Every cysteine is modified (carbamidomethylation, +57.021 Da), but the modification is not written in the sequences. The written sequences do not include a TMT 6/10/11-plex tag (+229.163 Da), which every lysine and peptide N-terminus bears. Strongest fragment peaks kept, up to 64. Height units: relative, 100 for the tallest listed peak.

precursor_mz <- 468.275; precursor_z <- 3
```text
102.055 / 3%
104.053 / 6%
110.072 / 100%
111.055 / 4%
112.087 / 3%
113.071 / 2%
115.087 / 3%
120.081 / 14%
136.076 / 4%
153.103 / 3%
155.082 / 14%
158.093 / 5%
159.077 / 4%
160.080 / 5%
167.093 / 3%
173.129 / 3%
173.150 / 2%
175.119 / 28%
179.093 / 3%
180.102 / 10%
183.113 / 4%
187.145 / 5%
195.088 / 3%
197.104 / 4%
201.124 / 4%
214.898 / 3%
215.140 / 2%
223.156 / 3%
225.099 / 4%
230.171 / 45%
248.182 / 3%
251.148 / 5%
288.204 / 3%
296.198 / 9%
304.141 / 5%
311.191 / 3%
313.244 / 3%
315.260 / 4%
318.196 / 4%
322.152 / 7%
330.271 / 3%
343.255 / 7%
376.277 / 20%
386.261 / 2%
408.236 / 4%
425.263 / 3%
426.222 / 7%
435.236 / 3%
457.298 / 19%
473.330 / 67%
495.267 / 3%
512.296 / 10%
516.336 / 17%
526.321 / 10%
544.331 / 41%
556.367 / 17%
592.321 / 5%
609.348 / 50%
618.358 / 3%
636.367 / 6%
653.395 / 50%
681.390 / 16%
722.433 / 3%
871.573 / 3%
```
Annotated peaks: y_1 +R (175.12); y_2 +I (288.20); y_3 +H (425.26); y_4 +S (512.30); y_5 +P (609.35); y_6 +L (722.43); b_1 +I (343.26); b_2 +N (457.30); b_3 +S (544.33); b_4 +H (681.39); y_1-NH3 (158.09); y_3-NH3 (408.24); y_4-NH3 (495.27); y_5-NH3 (592.32); b_3-H2O (526.32); a_1 (315.26); a_3 (516.34); a_4 (653.40); int. SH-CO (197.10); int. SH (225.10); int. PSH-H2O (304.14); int. PSH (322.15); int. SHLP (435.24); H immonium (110.07); R-NH3 immonium (112.09); intact tag (230.17)
What it could be: {"INSHLPSHIR": "99%"}
Modified residues: only the fixed ones
Backbone bonds with an ion: 9 of 9
Protein: Pseudouridylate synthase 1 homolog (PUS1, Q9Y606)
Observed mass: 1401.803 Da
Order not fixed by the main ion series: none

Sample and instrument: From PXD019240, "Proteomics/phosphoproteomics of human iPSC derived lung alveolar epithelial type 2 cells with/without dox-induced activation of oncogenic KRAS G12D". Sample origin: Homo sapiens. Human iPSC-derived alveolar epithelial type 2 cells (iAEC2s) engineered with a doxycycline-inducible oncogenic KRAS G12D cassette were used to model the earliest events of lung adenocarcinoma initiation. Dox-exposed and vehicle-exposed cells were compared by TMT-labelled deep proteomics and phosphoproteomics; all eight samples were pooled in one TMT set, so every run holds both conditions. The sample: strain: iPSC line with NKX2-1 GFP and SFTPC tdTomato reporters; material: iPSC-derived alveolar epithelial type 2 cells; genotype: doxycycline-inducible KRAS G12D in AAVS1; extract: whole proteome; tmt mix: doxycycline vs vehicle. Proteolysis was carried out with trypsin. Recorded on Q Exactive HF-X. Peaks come from MaxQuant's processed lists, in which most multiply charged fragments are given as 1+.